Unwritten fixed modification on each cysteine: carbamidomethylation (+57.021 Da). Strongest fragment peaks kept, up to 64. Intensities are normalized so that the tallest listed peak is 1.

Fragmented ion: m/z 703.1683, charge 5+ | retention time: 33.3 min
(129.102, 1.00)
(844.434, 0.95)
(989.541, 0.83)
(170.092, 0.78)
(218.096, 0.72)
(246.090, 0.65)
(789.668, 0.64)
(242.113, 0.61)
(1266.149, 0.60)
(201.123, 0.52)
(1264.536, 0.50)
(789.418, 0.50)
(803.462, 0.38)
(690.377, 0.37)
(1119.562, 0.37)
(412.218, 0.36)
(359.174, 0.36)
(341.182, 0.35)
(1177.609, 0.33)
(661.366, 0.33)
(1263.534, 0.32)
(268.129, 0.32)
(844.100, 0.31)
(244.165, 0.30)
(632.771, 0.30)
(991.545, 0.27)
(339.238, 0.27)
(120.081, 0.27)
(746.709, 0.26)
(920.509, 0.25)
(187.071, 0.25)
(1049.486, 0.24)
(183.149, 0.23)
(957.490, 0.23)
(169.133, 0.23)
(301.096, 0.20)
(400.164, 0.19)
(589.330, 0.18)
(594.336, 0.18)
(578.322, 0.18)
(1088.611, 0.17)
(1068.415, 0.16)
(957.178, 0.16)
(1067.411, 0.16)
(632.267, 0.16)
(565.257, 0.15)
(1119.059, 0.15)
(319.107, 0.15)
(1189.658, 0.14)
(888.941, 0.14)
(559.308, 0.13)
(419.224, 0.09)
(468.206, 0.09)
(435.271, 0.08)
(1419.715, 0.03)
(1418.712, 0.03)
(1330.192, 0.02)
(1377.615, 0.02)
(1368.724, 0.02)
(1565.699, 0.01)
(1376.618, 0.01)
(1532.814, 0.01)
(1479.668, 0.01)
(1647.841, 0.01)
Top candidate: NMLPSTPLKPPVPNLHEDIQKLNCNPELFR (highly likely, 90%)
Mods: only the fixed ones
Theoretical neutral mass: 3510.8116 Da
Precursor error: -1.8 ppm
Organism: Homo sapiens
Measured neutral mass: 3510.805 Da
What each peak is: 120.081 Imm-F, 218.096 a2, 246.090 b2, 359.174 b3, 435.271 y3, 661.366 y5, 844.100 y21^3, 1049.486 y8, 1119.059 y18^2, 1119.562 y18^2 13C, 1418.712 y11, 1419.715 y11 13C

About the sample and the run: Origin (species): Homo sapiens. The proteins had been digested by trypsin. Precursor fragmentation: HCD.